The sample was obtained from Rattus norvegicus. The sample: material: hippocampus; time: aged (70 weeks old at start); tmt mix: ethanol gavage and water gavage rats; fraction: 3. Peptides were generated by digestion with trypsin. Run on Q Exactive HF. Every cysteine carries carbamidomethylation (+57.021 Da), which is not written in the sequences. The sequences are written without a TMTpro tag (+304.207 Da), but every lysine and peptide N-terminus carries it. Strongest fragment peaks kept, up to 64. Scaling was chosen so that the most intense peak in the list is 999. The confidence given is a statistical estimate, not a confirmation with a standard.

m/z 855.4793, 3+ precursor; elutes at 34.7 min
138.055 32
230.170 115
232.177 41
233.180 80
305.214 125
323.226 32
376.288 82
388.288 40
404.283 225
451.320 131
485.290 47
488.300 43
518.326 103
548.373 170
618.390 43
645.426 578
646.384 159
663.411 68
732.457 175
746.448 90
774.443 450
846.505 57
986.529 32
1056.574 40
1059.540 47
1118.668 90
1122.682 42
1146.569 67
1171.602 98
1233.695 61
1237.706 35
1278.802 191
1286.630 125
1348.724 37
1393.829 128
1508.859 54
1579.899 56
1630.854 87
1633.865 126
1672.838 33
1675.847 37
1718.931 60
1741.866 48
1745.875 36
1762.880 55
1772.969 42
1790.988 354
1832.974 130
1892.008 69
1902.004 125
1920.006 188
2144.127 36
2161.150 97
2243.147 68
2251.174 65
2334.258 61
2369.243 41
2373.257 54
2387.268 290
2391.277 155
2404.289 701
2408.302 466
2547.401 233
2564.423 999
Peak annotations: 305.214 intact tag, 376.288 a(1), 404.283 b(1), 451.320 y(1), 518.326 b(2), 548.373 y(2), 618.390 a(3), 645.426 y(3), 646.384 b(3), 732.457 y(4), 746.448 a(4), 774.443 b(4), 846.505 y(5), 1056.574 b(7), 1171.602 b(8), 1278.802 y(6), 1286.630 b(9), 1393.829 y(7), 1508.859 y(8), 1579.899 y(9), 1718.931 b(10), 1772.969 y(11)-H2O, 1790.988 y(11), 1832.974 b(11), 1892.008 a(12), 1902.004 b(12)-H2O, 1920.006 b(12), 2144.127 y(14)-NH3, 2161.150 y(14), 2564.423 precursor
Suggested sequence: VNQQPNAN(deam)DKNSPPK 0.99
Mods: deamidation on N8
Elemental formula: C92[13C]21H185N25[15N]6O35
Mass error: -0.6 ppm
Matched intensity: 60%
Bonds covered: 13 of 14
Source protein: Ubiquitin carboxyl-terminal hydrolase (Usp14, Q5U2N2)
Protein's organism: Rattus norvegicus
Neutral mass: 2563.416 Da